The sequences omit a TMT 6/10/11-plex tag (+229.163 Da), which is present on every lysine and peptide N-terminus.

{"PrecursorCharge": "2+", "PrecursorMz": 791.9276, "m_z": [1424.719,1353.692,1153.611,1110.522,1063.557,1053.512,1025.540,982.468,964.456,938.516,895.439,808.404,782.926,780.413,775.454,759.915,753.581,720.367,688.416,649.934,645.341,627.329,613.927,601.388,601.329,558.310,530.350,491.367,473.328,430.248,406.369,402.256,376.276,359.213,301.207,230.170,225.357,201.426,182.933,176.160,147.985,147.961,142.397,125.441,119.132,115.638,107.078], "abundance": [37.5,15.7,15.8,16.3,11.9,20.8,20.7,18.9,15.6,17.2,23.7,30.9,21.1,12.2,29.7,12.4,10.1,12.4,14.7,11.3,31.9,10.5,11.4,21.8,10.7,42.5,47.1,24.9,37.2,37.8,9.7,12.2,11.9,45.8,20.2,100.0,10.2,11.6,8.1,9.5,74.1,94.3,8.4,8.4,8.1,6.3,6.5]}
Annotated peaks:
376.276  y1
473.328  y2
530.350  y3
601.388  y4
688.416  y5
775.454  y6
938.516  y7
1025.540  y8
1153.611  y9
359.213  b1
430.248  b2
558.310  b3
645.341  b4
808.404  b5
895.439  b6
982.468  b7
1053.512  b8
1110.522  b9
627.329  b4-H2O
964.456  b7-H2O
402.256  a2
780.413  a5
782.926  prec-H2O(2+)
230.170  tag ion
Top candidate: EAQSYSSAGPK
Confidence: 99%
PTMs: only the fixed ones | Calculated monoisotopic mass: 1581.8404 Da | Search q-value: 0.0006 | Protein match: Tight junction protein 1 (TJP1, O97758) | Position in protein: 1173-1183 | Neutral mass: 1581.841 Da | Order not fixed by the main ion series: none

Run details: The sample comes from Canis lupus familiaris. The sample: strain: MDCK-II. The sample was digested using trypsin. Source instrument: Orbitrap Fusion Lumos.